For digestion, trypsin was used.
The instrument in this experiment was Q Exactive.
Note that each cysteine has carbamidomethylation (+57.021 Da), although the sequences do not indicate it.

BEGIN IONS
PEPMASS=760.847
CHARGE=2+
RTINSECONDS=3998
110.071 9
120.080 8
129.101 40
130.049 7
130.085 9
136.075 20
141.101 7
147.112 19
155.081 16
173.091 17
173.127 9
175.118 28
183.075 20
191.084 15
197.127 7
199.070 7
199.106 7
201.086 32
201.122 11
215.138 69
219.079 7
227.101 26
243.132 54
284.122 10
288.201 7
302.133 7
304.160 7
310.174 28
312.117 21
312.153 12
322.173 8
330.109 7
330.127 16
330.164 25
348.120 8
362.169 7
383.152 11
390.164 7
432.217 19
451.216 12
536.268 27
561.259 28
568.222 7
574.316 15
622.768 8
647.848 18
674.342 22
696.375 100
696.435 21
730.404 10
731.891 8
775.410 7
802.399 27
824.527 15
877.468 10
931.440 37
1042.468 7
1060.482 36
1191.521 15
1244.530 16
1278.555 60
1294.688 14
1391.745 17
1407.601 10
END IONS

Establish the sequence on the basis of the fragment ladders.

Converting the precursor at m/z 760.847 (2+) to neutral mass gives 1519.679 Da.

y ladder from the C-terminus, baseline water + proton = 19.018:
y1 175.118: +156.100 = R
y2 304.160: +129.042 = E
y3 432.217: +128.057 = Q
y4 561.259: +129.042 = E
y5 674.342: +113.083 = L/I
y6 802.399: +128.057 = Q
y7 931.440: +129.041 = E
y8 1060.482: +129.042 = E
y9 1191.521: +131.039 = M
y10 1278.555: +87.034 = S
y11 1407.601: +129.046 = E
Interval from the last y ion to the full peptide (MH+): 113.09 = L/I

b ladder, read from the N-terminal end, beginning with a proton (1.007):
b2 243.132: +242.125 = a gap that may be E + L/I, or K + N (this step gives no order)
b3 330.164: +87.032 = S

We match the spectrum to IESMEEQLEQER, calculated mass 1519.682 Da. These steps cannot tell L from I.

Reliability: secure, 99%
Peaks accounted for: y1+ at 175.118, a2+ at 215.138, b2+ at 243.132, y2+ at 304.160, b3-H2O+ at 312.153, int. ESM-H2O at 330.109, b3+ at 330.164, int. ESM at 348.120, y3+ at 432.217, y4+ at 561.259, y5+ at 674.342, y6+ at 802.399, y7+ at 931.440, y8-H2O+ at 1042.468, y8+ at 1060.482, y9+ at 1191.521, y10+ at 1278.555, y11+ at 1407.601